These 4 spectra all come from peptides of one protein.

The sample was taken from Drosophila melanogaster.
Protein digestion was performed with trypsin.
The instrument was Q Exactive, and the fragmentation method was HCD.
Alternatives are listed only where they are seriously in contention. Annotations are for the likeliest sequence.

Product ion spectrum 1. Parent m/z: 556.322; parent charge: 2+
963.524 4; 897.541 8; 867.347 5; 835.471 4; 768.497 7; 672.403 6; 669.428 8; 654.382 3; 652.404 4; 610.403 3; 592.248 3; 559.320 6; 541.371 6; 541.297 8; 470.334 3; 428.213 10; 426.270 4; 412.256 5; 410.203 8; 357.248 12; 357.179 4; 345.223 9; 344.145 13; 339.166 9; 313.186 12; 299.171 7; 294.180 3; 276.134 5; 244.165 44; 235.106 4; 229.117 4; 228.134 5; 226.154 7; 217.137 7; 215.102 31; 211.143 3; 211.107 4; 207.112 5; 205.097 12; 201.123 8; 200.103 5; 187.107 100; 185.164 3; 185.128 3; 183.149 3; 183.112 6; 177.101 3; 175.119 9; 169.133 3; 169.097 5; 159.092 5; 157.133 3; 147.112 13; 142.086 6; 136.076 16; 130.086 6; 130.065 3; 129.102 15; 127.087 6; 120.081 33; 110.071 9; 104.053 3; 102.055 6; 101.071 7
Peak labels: y1 +K (147.112); y2 +P (244.165); y3 +L (357.248); y4 +L (470.334); y5 +A (541.371); y6 +Q (669.428); y7 +V (768.497); y8 +E (897.541); b2 +DV (215.102); b3 +E (344.145); y1-H2O (129.102); y1-NH3 (130.086); y2-H2O (226.154); y6-NH3 (652.404); a2 (187.107); internal AL-CO (157.133); internal LP-CO (183.149); internal AL (185.128); internal QA (200.103); internal VE-CO (201.123); internal VE-H2O (211.107); internal LP (211.143); internal VQ (228.134); internal VE (229.117); internal VQA (299.171); internal QAL (313.186); internal EVQ-H2O (339.166); internal EVQ (357.179); internal VQAL (412.256); internal QALL (426.270); internal EVQA (428.213); imm(Q) (101.071); imm(E) (102.055)
Ranking:
* DVEVQALLPK (high)

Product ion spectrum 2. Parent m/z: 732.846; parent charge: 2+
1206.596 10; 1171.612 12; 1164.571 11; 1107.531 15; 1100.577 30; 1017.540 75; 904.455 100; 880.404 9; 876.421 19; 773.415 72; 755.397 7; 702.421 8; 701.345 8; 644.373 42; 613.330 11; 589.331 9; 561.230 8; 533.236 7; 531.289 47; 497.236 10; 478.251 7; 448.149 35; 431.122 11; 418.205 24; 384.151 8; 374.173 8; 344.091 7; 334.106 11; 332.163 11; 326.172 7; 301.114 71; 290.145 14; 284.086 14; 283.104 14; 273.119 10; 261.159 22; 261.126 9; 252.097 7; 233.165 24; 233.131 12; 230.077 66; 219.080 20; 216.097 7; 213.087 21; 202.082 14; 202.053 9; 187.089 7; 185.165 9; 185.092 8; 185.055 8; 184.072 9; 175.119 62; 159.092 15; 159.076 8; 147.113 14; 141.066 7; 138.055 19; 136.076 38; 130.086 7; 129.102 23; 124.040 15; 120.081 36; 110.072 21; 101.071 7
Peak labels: y1 +R (175.119); y2 +D (290.145); y3 +Q (418.205); y4 +L (531.289); y5 +I (644.373); y6 +E (773.415); y7 +M (904.455); y8 +L (1017.540); y9 +M(+15.99) (1164.571); b2 +ND (230.077); b3 +A (301.114); b4 +M(+15.99) (448.149); b5 +L (561.230); y6-H2O (755.397); y9-CH4SO (1100.577); y10-CH4SO (1171.612); b3-H2O (283.104); b3-NH3 (284.086); b4-CH4SO (384.151); b4-NH3 (431.122); b5-CH4SO (497.236); a2 (202.082); a3 (273.119); a5 (533.236); internal AM(+15.99) (219.080); internal M(+15.99)L-CO (233.131); internal M(+15.99)L (261.126); internal AM(+15.99)L (332.163); internal DAM(+15.99) (334.106); internal LME (374.173); imm(Q) (101.071)
Ranking:
* NDAM(+15.99)LMEILQDR (high)

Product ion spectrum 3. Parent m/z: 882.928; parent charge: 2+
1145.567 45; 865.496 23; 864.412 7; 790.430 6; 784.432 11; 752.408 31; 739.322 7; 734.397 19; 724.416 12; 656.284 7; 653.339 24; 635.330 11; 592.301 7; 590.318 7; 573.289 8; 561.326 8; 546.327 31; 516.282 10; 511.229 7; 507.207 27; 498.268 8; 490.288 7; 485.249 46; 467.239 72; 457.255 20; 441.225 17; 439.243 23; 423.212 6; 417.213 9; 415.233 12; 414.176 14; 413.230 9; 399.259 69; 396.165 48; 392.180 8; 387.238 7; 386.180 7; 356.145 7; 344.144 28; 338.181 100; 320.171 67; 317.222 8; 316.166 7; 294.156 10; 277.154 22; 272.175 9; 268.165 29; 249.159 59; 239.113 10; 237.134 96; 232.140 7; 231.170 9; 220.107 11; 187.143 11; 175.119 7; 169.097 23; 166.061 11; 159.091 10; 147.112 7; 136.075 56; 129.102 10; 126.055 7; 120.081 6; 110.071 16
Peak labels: y1 +K (147.112); y4 +TIE (490.288); y5 +A (561.326); y7 +TQ (790.430); y10 +PEE (1145.567); y10^2 (573.289); b2 +YI (277.154); b3 +D (392.180); b4 +D (507.207); y1-H2O (129.102); a2 (249.159); imm(Y) (136.075)
Ranking:
* YIDDLPEETQATIEK (high)

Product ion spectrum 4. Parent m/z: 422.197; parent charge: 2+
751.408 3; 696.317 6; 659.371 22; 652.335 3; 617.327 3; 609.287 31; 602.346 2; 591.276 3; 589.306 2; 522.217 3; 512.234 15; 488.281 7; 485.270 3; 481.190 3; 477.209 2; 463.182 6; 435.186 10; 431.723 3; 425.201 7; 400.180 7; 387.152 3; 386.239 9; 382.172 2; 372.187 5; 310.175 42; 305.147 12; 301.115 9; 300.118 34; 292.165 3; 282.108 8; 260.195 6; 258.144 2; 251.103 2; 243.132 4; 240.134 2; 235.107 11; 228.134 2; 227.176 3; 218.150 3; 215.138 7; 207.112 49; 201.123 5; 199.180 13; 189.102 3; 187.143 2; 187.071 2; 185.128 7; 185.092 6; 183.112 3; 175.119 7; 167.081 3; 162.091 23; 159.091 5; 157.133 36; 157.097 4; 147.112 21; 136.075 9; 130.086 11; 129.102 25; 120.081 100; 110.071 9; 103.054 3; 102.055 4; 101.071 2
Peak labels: y1 +K (147.112); y2 +Y (310.175); y3 +D (425.201); y4 +S (512.234); y5 +P (609.287); y5^2 (305.147); y6 +S (696.317); b2 +FS (235.107); y1-H2O (129.102); y1-NH3 (130.086); y2-H2O (292.165); y5-H2O (591.276); a2 (207.112); internal SP-CO (157.097); internal SP-H2O (167.081); internal SP (185.092); internal PSD-H2O (282.108); internal PSD (300.118); internal SPSD (387.152); internal PSDY (463.182); imm(F) (120.081); imm(Y) (136.075)
Ranking:
* FSPSDYK (high)

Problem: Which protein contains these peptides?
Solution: Nuclear migration protein nudC (Dmel\CG31251, Q8IN95).

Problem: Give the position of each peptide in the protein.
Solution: NDAMLMEILQDR (6-17), FSPSDYK (124-130), DVEVQALLPK (146-155), YIDDLPEETQATIEK (239-253).

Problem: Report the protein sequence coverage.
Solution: The sequence coverage is 44 of 306 residues, equal to 14%.